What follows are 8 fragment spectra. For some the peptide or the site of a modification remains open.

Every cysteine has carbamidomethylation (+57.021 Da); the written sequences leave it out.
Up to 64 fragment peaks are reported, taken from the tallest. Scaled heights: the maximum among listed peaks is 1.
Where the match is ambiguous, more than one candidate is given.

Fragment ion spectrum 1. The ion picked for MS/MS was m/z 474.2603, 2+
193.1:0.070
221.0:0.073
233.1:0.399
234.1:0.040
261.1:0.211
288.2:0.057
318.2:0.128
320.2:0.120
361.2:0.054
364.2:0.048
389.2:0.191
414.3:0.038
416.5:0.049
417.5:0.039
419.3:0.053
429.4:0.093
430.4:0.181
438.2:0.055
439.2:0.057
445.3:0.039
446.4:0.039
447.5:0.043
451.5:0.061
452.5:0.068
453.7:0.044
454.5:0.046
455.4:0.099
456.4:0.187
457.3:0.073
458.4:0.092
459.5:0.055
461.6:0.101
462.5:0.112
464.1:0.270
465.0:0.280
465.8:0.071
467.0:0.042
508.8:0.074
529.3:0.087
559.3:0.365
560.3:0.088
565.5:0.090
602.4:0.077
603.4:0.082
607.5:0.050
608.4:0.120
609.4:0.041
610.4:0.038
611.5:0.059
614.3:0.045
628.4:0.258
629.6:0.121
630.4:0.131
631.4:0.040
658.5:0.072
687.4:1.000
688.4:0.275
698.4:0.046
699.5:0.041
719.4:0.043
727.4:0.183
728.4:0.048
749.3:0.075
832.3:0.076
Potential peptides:
  (+26)-SFGAPTITK, probability 80%
Labelled peaks: 233.1 (a2), 261.1 (b2), 318.2 (b3), 361.2 (y3), 389.2 (b4), 445.3 (y4-NH3), 559.3 (y5), 560.3 (y5 isotope), 630.4 (y6), 631.4 (y6 isotope), 687.4 (y7), 688.4 (y7 isotope)

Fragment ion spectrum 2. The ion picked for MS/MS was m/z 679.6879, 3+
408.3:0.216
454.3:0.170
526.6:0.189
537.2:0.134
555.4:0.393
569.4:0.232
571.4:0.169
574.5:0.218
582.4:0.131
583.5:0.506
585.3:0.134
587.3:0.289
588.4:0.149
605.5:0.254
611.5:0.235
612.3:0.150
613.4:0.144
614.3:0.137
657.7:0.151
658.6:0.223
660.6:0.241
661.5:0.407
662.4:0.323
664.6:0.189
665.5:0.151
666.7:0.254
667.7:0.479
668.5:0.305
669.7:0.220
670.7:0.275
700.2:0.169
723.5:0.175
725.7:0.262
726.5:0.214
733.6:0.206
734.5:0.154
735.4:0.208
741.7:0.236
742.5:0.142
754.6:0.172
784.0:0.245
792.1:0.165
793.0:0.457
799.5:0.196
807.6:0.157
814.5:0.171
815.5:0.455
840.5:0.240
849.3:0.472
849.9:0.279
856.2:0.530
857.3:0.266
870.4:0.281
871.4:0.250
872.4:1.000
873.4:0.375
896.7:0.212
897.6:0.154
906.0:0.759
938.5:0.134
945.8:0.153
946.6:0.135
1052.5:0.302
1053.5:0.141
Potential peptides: none found

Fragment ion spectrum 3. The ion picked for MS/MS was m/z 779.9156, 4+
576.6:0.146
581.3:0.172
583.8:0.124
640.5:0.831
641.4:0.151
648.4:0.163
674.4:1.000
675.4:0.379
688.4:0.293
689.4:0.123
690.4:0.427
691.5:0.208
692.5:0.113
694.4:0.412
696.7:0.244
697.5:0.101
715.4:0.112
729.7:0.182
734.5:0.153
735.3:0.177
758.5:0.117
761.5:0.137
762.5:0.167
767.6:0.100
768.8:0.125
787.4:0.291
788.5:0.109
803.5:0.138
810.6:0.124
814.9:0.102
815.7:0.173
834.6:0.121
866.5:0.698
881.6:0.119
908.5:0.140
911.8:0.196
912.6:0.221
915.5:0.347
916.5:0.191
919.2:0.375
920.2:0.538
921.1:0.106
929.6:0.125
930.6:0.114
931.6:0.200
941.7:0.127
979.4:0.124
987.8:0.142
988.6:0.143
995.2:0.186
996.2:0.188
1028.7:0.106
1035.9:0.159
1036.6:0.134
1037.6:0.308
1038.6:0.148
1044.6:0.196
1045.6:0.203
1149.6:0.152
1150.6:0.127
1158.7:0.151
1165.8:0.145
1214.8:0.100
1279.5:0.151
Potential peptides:
  VITDVHEASQAQPVAEVVDVIQLPAFLAR picked at isotope +1, probability 30%
  VITDVHEASQ(deam)AQPVAEVVDVIQLPAFLAR, probability 20%
  VITDVHEASQAQ(deam)PVAEVVDVIQLPAFLAR, probability 15%
  VITDVHEASQAQPVAEVVDVIQ(deam)LPAFLAR, probability 15%
Labelled peaks (first sequence): 576.6 (b11^2), 640.5 (b12^2), 674.4 (y6), 675.4 (y6 isotope), 787.4 (y7), 788.5 (y7 isotope), 915.5 (y8), 916.5 (y8 isotope), 919.2 (y17^2), 995.2 (b19^2), 1028.7 (y9), 1044.6 (b20^2), 1279.5 (b12)

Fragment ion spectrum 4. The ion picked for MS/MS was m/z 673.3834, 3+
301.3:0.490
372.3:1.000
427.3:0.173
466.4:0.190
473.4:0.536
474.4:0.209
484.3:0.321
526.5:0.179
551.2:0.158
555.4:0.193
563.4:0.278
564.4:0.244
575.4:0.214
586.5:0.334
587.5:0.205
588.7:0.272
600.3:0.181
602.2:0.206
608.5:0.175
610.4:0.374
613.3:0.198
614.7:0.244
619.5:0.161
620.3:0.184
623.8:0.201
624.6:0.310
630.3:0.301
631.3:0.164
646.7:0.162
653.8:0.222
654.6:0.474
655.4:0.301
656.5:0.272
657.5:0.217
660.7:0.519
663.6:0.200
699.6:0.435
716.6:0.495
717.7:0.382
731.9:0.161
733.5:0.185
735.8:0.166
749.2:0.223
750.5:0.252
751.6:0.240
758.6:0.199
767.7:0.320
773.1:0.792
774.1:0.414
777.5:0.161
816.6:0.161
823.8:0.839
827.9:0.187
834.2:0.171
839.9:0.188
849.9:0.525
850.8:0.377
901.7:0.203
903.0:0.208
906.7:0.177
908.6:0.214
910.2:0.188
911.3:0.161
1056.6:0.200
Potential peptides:
  VVVSVAADFM(ox)ALVLLTAPGK picked at isotope +1, probability 99%
Chemical formula: C93H157N21O26S
Labelled peaks: 301.3 (y3), 372.3 (y4), 466.4 (b5-H2O), 473.4 (y5), 474.4 (y5 isotope), 484.3 (b5), 555.4 (b6), 586.5 (y6), 608.5 (b7-H2O), 610.4 (b12^2), 699.6 (y7), 716.6 (b14^2), 731.9 (y14^2), 767.7 (y15^2), 773.1 (b15^2), 823.8 (b16^2), 910.2 (y18^2)

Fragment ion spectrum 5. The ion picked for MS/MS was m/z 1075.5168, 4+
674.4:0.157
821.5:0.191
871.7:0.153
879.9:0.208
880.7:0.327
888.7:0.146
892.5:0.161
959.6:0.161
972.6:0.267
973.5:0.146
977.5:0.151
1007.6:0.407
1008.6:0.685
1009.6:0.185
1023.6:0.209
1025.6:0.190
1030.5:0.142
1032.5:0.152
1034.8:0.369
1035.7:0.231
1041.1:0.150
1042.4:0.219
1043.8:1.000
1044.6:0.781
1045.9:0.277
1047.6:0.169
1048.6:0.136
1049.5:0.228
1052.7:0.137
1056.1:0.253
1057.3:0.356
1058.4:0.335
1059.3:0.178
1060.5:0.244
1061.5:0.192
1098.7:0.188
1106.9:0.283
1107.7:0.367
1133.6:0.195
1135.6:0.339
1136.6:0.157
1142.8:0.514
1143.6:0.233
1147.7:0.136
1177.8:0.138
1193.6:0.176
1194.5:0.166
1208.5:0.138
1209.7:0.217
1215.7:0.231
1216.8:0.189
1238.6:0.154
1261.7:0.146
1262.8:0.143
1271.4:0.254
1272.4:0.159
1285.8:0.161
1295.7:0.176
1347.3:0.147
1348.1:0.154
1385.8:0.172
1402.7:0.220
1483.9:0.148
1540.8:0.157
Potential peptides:
  DFDAIRPVFFSTSQFGQAAPTFGDTSTGTLQDAFDLDALK picked at isotope +1, probability 85%
Chemical formula: C194H285N47O64
Labelled peaks: 674.4 (y6), 821.5 (y7), 892.5 (y8), 972.6 (b17^2), 1007.6 (y9), 1043.8 (b19^2), 1106.9 (y21^2), 1133.6 (b21-H2O^2 or y22-H2O^2), 1135.6 (y10), 1136.6 (y10 isotope), 1142.8 (y22^2 or b21^2), 1208.5 (b10), 1295.7 (b11), 1483.9 (b13)

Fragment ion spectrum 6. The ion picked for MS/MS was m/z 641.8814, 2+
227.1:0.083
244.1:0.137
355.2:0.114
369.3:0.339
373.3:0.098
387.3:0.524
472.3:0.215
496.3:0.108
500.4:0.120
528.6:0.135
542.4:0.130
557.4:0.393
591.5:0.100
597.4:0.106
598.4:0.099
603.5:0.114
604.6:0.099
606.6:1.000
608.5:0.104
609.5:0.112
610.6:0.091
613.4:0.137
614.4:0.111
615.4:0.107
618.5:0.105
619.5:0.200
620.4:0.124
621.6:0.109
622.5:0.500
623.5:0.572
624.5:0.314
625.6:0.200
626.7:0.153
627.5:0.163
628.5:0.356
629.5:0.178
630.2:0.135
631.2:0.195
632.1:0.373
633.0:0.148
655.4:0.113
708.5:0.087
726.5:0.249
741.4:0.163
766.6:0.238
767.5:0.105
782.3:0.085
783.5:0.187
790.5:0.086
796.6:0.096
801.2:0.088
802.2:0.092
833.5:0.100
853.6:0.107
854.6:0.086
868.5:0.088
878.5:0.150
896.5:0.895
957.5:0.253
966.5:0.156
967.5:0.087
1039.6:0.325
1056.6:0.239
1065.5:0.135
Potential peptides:
  LLVSELAGIE(me)PK, probability 90%
Chemical formula: C59H103N13O18
Precursor mass error: -4.8 ppm
Labelled peaks: 227.1 (b2), 244.1 (y2), 369.3 (y3-H2O), 387.3 (y3), 500.4 (y4), 542.4 (b5), 557.4 (y5), 628.5 (y6), 629.5 (y6 isotope), 655.4 (b6), 726.5 (b7), 741.4 (y7), 783.5 (b8), 878.5 (b9-H2O), 896.5 (b9), 957.5 (y9), 1039.6 (b10), 1056.6 (y10)

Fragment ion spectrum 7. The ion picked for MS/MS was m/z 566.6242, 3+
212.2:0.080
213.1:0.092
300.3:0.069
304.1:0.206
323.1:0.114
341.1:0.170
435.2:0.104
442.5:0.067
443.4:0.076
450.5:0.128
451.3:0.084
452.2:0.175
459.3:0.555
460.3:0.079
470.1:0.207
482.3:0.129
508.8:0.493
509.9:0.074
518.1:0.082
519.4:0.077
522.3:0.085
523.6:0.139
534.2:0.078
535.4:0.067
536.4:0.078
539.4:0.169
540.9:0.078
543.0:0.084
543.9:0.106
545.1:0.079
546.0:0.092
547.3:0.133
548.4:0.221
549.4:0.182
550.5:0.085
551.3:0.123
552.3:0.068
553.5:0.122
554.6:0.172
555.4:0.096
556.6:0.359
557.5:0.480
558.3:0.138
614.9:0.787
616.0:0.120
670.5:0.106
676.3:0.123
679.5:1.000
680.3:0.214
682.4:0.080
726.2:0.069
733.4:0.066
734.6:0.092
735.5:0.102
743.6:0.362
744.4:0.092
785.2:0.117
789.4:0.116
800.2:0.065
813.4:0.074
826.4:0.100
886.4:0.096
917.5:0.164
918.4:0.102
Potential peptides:
  (+26)-EGQEVIVQIDKEER, probability 70%
Labelled peaks: 213.1 (b2), 304.1 (y2), 323.1 (b3-H2O), 341.1 (b3), 452.2 (b4-H2O), 459.3 (y7^2), 470.1 (b4), 508.8 (y8^2), 551.3 (b5-H2O), 614.9 (y10^2), 676.3 (y5), 679.5 (y11^2), 682.4 (b6), 743.6 (y12^2), 789.4 (y6), 917.5 (y7), 918.4 (y7 isotope)

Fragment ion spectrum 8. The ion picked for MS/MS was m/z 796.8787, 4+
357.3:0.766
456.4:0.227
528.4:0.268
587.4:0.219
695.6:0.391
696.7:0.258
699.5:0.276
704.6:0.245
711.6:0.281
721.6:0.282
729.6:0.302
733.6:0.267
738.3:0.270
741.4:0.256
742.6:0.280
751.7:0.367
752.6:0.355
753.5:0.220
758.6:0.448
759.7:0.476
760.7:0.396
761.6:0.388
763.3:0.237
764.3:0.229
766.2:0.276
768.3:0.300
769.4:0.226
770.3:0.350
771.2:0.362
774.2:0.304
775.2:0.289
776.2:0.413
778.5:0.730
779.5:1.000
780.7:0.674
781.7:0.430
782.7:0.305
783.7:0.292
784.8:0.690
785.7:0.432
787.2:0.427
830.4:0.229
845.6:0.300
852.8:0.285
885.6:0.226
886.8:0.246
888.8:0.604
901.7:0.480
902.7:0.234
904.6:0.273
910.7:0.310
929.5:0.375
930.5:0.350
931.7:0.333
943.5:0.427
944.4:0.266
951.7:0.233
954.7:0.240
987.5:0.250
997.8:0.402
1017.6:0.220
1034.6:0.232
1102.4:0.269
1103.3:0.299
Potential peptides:
  VVSEITESN(deam)GSSSMASVCGASLALM(ox)DAGVPIK, probability 65%
  VVSEITESNGSSSM(ox)ASVCGASLALMDAGVPIK picked at isotope +1, probability 10%
  VVSEITESNGSSSMASVCGASLALM(ox)DAGVPIK picked at isotope +1, probability 5%
Labelled peaks (first sequence): 357.3 (y3), 456.4 (y4), 528.4 (b5), 699.5 (y7), 784.8 (b16^2), 888.8 (y18^2), 997.8 (y20^2), 1017.6 (b10)

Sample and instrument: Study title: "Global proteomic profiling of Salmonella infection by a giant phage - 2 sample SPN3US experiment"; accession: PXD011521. Digestion protease: trypsin. What were the spectra measured on? LTQ Orbitrap Velos. Expect fragment mass errors of up to 0.5 m/z.